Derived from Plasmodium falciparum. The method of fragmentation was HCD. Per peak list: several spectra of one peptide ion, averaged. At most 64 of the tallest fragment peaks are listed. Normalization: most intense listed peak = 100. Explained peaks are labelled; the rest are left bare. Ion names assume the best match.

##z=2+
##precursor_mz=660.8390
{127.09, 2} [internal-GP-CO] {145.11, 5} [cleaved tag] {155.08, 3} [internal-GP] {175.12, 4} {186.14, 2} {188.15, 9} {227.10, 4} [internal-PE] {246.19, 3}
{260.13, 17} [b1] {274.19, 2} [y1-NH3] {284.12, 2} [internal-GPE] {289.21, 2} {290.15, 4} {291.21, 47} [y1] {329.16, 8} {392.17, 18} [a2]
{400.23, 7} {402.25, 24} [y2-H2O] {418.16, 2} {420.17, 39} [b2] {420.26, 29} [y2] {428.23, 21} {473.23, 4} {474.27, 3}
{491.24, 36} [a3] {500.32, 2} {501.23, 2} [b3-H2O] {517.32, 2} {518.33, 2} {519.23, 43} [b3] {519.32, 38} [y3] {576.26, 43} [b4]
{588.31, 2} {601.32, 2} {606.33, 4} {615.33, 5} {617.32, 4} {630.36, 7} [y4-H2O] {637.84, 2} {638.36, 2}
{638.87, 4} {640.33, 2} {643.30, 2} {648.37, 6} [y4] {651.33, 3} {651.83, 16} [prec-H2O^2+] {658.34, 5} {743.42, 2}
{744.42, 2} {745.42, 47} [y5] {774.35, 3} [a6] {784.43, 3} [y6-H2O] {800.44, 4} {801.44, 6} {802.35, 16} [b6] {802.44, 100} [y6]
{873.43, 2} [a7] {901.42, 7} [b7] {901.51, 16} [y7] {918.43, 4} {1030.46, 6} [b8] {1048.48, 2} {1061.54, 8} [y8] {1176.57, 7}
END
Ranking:
- (itraq4)-DC(cam)VGPEVEK(itraq4), probability 99%
Elemental formula: C50[13C]6H93N13[15N]2O19S; Bonds covered: 8 of 8; Order taken from the database: none